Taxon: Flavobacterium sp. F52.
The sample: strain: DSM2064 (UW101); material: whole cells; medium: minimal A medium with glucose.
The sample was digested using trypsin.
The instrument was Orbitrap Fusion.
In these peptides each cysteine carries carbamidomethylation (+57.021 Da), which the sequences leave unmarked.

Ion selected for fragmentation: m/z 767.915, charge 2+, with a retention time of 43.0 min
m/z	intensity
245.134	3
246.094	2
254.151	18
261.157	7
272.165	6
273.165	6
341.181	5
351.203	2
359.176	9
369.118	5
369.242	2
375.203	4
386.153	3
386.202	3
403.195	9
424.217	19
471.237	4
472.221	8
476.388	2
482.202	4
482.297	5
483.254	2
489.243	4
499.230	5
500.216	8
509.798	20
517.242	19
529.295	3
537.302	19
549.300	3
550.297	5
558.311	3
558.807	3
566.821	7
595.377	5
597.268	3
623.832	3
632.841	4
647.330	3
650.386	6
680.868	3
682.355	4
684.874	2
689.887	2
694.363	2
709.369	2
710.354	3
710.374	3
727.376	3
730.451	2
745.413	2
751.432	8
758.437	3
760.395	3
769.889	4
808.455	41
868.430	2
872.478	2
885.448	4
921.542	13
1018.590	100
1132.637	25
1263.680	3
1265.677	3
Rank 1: ASIMNPLGTILYGGK
Confidence: confident, 99%
Mods: none; Calculated monoisotopic mass: 1533.8225 Da; Matched intensity: 78%; Backbone bonds with an ion: 10 of 14; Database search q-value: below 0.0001; Neutral mass: 1533.815 Da
Interpreted peaks: internal-IM (245.134), b3-H2O (254.151), y3 (261.157), b3 (272.165), internal-IMN (359.176), a4 (375.203), b4 (403.195), y4 (424.217), internal-PLGTI (482.297), b5-H2O (499.230), b5-NH3 (500.216), y10^2 (509.798), b5 (517.242), y5 (537.302), y11-NH3^2 (558.311), y11^2 (566.821), internal-PLGTIL (595.377), b6-NH3 (597.268), y12-NH3^2 (623.832), y6 (650.386), b7-H2O (709.369), b7-NH3 (710.354), b7 (727.376), y7 (751.432), y8 (808.455), b9-NH3 (868.430), b9 (885.448), y9 (921.542), y10 (1018.590), y11 (1132.637), y12 (1263.680)